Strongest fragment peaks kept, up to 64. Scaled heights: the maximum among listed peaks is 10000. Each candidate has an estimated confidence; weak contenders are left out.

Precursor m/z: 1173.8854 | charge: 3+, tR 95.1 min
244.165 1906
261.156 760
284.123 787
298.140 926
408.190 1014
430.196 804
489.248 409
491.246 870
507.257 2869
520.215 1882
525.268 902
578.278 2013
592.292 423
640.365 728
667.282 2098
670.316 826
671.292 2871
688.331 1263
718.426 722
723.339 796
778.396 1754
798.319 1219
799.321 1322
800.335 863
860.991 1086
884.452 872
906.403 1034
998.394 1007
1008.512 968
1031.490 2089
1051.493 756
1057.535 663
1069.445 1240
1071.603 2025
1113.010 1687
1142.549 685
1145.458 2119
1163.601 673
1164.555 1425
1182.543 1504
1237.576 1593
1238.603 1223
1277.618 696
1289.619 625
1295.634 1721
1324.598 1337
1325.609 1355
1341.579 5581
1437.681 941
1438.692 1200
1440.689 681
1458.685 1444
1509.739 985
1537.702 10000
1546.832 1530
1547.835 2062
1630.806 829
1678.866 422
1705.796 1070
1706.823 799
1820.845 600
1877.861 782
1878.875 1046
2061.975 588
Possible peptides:
* AQGYQSDGVYLIYPSGPSVPVPVFC[Carbamidomethyl]DMTTEGGK - very likely, 90%
Elemental formula: C157H235N37O51S2 | Theoretical neutral mass: 3518.6374 Da | Precursor error: -0.9 ppm | Protein match: Microfibril-associated glycoprotein 4 (MFAP4, P55083) | Residues: 46-78 | Species: Homo sapiens
Fragment assignments:
* 261.156 = y3
* 491.246 = y5
* 525.268 = internal PSGPSV
* 592.292 = y6
* 671.292 = y12^2
* 723.339 = y7
* 906.403 = b9
* 998.394 = y9
* 1031.490 = y20^2
* 1069.445 = b10
* 1113.010 = y21^2
* 1145.458 = y10
* 1164.555 = b11-H2O
* 1182.543 = b11
* 1277.618 = b12-H2O
* 1295.634 = b12
* 1341.579 = y12
* 1440.689 = b13-H2O
* 1458.685 = b13
* 1537.702 = y14
* 1705.796 = y16-H2O
* 1820.845 = y17
* 1877.861 = y18
* 1878.875 = y18+i
* 2061.975 = y20

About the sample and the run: The sample was obtained from Homo sapiens. Sample details: material: lung tissue; clinical group: adjacent non-malignant lung tissue; method: nanoLC-MS/MS, Q Exactive Plus, data-dependent, label-free. Ions fragmented via HCD.